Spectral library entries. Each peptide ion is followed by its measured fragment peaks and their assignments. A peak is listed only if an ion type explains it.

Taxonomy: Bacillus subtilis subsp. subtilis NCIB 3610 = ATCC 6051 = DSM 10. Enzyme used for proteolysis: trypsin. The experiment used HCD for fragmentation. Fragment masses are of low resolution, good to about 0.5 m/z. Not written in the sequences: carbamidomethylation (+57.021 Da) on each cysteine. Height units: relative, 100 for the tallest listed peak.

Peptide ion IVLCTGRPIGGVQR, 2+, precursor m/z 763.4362
726.33 100 y7, 213.23 90 b2, 754.77 68 precursor-H2O++, 1183.53 47 y11-NH3, 922.50 30 y9-NH3, 800.35 25 b7, 516.28 21 y5, 286.13 19 y2-NH3
326.23 15 b3, 1195.69 15 a12, 1184.49 13 y11-NH3 isotope, 727.46 13 y7 isotope, 709.32 12 y7-NH3, 298.06 11 a3, 499.23 11 y5-NH3, 865.56 10 y8-NH3
657.43 10 y12++, 470.17 9 y9++
Estimated confidence: secure, 99%

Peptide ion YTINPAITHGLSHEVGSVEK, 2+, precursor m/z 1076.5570
831.37 100 y16++, 888.45 50 y17++, 265.05 36 b2, 519.23 34 y5, 360.19 31 b3-H2O, 492.21 25 b4, 618.26 23 y6, 1141.52 19 y11
247.11 18 b2-H2O, 944.95 18 y18++, 237.11 18 a2, 747.14 16 y14++ or y7, 643.29 15 b6-NH3, 276.16 14 y2, 375.19 12 y3, 493.20 11 b4 isotope
660.23 11 b6, 462.21 11 y4, 572.14 10 b5-NH3, 884.37 10 y8, 971.42 9 y9
Estimated confidence: secure, 99%

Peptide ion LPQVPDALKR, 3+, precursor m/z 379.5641
342.19 100 y9+++, 699.44 67 y6, 244.45 57 y4++, 416.28 43 y3, 303.14 40 y2, 350.25 35 y6++, 700.39 33 y6 isotope, 487.22 25 y4
286.16 25 y2-NH3, 512.26 21 y9++
Estimated confidence: secure, 99%